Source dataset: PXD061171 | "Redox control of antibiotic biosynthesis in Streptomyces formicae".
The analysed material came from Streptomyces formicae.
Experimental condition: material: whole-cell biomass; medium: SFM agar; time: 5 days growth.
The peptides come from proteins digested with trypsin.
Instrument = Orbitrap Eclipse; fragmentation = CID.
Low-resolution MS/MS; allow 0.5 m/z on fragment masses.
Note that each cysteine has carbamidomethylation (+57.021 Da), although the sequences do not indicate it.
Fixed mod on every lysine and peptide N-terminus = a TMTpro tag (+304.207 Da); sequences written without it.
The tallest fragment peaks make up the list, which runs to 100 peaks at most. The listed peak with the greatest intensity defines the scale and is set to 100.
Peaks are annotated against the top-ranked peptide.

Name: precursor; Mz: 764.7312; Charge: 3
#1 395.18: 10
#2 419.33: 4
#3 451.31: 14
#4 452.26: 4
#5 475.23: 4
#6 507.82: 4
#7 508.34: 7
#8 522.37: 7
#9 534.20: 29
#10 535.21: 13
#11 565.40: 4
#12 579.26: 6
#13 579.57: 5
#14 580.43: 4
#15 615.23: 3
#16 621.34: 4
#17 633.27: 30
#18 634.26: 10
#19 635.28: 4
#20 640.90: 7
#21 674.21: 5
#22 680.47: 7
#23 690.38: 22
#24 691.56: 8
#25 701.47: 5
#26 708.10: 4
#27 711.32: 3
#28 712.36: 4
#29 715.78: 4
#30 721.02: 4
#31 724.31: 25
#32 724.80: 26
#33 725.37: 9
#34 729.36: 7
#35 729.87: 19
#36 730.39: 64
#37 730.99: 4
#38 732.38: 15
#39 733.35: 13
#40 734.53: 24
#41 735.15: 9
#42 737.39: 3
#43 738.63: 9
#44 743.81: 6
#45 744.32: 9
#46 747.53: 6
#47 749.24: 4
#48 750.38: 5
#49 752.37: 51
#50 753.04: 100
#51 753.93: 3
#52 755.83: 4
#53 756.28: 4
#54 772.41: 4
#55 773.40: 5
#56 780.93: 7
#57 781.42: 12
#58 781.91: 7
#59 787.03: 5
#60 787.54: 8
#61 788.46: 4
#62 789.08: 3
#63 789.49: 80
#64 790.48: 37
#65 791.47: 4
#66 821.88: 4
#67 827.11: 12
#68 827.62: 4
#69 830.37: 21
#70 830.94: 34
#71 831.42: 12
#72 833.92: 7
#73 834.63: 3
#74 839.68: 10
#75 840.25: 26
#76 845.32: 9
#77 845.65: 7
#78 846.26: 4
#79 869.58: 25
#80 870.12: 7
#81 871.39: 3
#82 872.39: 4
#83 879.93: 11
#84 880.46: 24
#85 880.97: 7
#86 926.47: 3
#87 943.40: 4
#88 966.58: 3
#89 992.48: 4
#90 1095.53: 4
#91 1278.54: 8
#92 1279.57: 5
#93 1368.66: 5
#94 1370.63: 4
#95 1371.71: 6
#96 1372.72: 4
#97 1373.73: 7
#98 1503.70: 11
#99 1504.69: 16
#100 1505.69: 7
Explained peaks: 534.20 (y4); 633.27 (y5); 732.38 (y6); 845.32 (y7); 992.48 (y8); 1278.54 (y11); 1503.70 (y14); 752.37 (y14++); 475.23 (b2); 690.38 (b4); 789.49 (b5); 395.18 (b5++); 724.80 (b12++); 780.93 (b13++); 830.94 (b14++); 880.46 (b15++); 615.23 (y5-H2O); 869.58 (b6-NH3); 926.47 (b7-NH3); 535.21 (y4 M+1); 634.26 (y5 M+1); 691.56 (b4 M+1); 790.48 (b5 M+1); 1279.57 (y11 M+1)
Sequence: GLTNVPGAGDNFLVVDEDR
How sure: almost certain
Modified residues: only the fixed ones | Formula: C93[13C]7H159N25[15N]2O34 | Calculated mass: 2291.1718 Da | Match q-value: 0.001 | Source protein: Translation initiation factor IF-2 (infB, A0A291QGN2) | Residues the ladder does not order: G1-L2, T3-N4, P6-A8, G9-N11, D16-R19